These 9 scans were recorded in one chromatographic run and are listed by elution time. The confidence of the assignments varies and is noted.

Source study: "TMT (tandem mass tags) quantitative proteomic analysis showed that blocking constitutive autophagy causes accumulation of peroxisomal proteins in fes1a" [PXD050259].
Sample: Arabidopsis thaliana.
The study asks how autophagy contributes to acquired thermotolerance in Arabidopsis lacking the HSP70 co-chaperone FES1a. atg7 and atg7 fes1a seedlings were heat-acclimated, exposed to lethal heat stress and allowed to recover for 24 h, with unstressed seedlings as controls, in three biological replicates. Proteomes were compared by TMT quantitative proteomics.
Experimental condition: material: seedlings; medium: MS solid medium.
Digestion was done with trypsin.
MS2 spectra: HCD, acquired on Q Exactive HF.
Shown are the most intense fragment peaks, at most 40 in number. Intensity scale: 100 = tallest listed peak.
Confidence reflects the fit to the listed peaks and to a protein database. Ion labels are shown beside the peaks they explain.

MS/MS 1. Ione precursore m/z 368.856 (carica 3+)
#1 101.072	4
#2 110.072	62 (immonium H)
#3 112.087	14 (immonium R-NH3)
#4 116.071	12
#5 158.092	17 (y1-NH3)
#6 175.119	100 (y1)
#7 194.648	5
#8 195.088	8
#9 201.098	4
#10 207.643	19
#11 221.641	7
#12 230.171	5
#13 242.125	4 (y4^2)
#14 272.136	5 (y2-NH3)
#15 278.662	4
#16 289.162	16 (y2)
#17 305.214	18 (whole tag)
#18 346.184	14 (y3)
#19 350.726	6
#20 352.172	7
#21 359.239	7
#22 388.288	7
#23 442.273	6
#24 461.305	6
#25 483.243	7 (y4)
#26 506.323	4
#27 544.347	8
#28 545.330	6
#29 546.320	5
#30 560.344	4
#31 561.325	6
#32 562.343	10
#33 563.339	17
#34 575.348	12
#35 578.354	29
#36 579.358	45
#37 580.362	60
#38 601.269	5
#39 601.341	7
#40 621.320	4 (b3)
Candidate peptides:
  (tmtpro)-SNDHGNR as its M+1 isotope, 95%
Mods: a TMTpro tag on the N-terminus | Share of listed intensity explained: 45%

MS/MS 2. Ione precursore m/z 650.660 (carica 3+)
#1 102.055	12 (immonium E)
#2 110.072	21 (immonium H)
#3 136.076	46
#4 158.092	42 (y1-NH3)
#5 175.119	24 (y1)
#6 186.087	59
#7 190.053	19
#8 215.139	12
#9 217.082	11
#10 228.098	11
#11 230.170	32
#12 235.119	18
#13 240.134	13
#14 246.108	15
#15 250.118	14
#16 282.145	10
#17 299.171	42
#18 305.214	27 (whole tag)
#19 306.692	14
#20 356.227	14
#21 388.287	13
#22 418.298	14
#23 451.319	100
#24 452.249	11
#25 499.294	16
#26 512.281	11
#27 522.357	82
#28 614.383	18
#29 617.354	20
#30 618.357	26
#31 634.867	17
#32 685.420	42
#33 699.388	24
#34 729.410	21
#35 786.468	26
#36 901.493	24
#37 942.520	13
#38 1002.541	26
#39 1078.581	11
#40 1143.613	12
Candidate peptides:
  (tmtpro)-MHDADMAMVAELRR, 30%
  (tmtpro)-M(ox)TNYTADATAENIGR as its M+2 isotope, 15%
More than one sequence is compatible with the scan.

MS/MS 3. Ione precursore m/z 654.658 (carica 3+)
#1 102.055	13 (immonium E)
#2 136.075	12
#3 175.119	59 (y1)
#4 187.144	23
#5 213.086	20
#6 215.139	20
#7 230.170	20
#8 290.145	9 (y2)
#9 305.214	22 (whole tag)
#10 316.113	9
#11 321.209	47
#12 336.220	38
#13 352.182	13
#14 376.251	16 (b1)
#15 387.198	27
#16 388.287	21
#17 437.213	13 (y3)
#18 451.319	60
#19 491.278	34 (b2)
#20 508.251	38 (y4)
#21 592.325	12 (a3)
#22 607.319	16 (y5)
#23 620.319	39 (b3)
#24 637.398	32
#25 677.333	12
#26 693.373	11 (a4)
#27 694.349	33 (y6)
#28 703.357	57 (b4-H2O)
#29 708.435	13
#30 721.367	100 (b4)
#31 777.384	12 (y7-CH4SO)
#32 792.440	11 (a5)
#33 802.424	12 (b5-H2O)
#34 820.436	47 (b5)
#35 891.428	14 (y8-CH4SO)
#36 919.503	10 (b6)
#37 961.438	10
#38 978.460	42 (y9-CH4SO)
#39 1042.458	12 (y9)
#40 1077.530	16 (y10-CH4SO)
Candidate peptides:
  (tmtpro)-ADETVVSNM(ox)SVAFDR as its M+1 isotope, 99%
Mods: a TMTpro tag on the N-terminus and oxidation on M9 | Share of listed intensity explained: 63%

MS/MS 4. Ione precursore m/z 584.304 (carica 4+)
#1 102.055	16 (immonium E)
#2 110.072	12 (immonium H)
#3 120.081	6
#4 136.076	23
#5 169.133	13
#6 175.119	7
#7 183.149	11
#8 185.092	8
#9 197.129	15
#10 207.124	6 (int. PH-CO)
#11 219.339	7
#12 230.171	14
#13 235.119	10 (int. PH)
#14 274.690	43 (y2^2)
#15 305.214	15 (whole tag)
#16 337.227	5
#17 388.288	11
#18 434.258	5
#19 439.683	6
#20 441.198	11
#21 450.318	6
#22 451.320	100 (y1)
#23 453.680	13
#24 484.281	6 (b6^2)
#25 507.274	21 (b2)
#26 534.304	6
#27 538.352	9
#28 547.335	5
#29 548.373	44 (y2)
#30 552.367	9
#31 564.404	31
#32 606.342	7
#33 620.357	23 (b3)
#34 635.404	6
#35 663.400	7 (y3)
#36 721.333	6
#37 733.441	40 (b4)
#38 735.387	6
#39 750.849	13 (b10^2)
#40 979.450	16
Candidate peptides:
  (tmtpro)-SDILPHC(cam)EEDAVDPK(tmtpro) as its M+1 isotope, 99%
Mods: a TMTpro tag on the N-terminus, carbamidomethylation on C7 and a TMTpro tag on K15 | Share of listed intensity explained: 58%

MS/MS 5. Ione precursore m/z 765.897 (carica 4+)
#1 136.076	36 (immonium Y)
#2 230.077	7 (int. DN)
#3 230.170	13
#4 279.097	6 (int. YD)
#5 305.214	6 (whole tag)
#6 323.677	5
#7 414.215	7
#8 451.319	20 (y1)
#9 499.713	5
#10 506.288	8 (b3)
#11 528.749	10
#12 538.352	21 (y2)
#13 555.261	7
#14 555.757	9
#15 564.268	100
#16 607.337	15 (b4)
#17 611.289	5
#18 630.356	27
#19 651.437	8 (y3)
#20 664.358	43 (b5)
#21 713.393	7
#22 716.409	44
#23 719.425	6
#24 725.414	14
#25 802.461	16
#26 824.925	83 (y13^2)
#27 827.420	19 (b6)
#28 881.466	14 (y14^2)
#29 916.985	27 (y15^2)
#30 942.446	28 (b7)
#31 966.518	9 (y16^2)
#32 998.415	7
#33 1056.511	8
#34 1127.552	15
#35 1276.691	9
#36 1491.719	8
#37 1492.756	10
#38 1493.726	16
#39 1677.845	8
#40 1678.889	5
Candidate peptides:
  (tmtpro)-GGSTGYDNAVALPAGGRGDEEELSK(tmtpro) as its M+2 isotope, 99%
Mods: a TMTpro tag on the N-terminus and a TMTpro tag on K25 | Share of listed intensity explained: 49%

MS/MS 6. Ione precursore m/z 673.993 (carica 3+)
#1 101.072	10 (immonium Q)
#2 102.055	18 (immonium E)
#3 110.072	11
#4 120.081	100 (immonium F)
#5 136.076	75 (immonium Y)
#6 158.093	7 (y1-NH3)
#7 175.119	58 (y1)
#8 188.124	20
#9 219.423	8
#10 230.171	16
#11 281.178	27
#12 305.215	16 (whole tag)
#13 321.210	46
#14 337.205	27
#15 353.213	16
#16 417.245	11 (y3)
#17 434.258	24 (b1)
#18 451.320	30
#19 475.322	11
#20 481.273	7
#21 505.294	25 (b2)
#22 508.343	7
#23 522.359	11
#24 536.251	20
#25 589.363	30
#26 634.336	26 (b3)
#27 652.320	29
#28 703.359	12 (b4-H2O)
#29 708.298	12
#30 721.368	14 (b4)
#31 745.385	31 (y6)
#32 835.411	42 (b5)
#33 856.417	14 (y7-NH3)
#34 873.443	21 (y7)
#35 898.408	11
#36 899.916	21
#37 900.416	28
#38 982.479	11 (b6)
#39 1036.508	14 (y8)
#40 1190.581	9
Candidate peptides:
  (tmtpro)-EAESNFYQAQELER as its M+2 isotope, 90%
Mods: a TMTpro tag on the N-terminus | Share of listed intensity explained: 57%

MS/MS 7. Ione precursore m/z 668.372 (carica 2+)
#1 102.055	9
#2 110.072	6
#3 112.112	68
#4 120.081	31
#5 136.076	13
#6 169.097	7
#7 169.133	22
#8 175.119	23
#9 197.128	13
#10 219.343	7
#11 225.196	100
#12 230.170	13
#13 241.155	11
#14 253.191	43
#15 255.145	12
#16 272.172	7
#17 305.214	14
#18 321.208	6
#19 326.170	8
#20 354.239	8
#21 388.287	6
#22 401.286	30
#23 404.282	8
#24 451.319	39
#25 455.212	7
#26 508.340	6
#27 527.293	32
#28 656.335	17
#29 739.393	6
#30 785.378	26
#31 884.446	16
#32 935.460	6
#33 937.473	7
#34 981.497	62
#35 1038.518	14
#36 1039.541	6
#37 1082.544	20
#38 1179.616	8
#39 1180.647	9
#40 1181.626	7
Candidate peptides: unknown

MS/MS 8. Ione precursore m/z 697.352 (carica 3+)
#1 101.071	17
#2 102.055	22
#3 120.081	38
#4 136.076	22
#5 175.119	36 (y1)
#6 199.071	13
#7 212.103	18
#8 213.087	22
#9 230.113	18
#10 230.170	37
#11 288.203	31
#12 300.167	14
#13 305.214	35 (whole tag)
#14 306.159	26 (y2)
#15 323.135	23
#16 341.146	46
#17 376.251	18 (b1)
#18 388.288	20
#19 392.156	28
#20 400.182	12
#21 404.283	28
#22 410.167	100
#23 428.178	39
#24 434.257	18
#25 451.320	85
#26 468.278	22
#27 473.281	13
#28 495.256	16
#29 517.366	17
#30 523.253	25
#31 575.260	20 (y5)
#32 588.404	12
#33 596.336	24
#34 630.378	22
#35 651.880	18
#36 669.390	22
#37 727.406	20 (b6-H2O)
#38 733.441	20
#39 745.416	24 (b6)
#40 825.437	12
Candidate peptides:
  (tmtpro)-APAGGSLVVIDDDGPDMR as its M+1 isotope, 50%

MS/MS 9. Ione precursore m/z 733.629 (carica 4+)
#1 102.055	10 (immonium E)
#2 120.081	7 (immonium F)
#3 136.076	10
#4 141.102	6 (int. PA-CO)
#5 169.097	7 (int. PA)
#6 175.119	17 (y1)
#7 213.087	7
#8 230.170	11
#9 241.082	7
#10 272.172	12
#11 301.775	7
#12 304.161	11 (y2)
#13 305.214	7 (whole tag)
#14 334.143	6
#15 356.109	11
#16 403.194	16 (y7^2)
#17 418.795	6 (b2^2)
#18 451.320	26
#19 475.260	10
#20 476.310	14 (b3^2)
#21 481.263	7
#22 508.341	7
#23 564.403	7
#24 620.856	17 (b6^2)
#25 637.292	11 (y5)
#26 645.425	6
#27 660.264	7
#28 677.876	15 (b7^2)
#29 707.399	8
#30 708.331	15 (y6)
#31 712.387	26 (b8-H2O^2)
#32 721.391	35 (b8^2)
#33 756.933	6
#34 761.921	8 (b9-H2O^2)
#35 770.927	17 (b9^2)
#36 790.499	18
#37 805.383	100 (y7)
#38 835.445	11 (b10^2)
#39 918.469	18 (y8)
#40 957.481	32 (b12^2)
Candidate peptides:
  (tmtpro)-K(tmtpro)VN(deam)SSDNSVEEDVIPAGFEER as its M+1 isotope, 90%
Mods: a TMTpro tag on the N-terminus, a TMTpro tag on K1 and deamidation on N3 | Share of listed intensity explained: 70%